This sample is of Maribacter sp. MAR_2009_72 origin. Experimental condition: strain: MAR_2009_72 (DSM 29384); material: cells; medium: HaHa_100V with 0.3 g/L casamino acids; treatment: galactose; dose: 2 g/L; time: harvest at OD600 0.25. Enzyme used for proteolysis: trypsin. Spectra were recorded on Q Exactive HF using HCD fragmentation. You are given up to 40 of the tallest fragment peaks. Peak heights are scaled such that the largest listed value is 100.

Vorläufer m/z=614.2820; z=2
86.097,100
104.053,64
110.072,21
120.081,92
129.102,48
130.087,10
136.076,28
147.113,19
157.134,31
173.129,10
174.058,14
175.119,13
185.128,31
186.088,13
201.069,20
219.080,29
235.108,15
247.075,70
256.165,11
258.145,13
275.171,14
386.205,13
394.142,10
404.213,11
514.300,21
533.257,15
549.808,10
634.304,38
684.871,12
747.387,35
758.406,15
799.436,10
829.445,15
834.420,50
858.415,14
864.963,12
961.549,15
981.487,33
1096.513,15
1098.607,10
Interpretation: MDFSLTEEQK
Confidence in the match: secure
Lower-ranked matches: nothing close
PTMs: none; Molecular formula: C52H82N12O20S; Calculated monoisotopic mass: 1226.5489 Da; Intensity explained: 68%; Backbone bonds with an ion: 9 of 9; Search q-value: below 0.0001; Measured neutral mass: 1226.549 Da; Residues whose order the peaks leave open: none
Ions assigned: y_1 (147.113), y_2 (275.171), y_3 (404.213), y_4 (533.257), y_5 (634.304), y_6 (747.387), y_7 (834.420), y_8 (981.487), y_9 (1096.513), b_2 (247.075), b_3 (394.142), y_1-H2O (129.102), y_1-NH3 (130.087), y_2-NH3 (258.145), y_3-H2O (386.205), a_2 (219.080), internal FS (235.108), L/I immonium (86.097), M immonium (104.053), F immonium (120.081)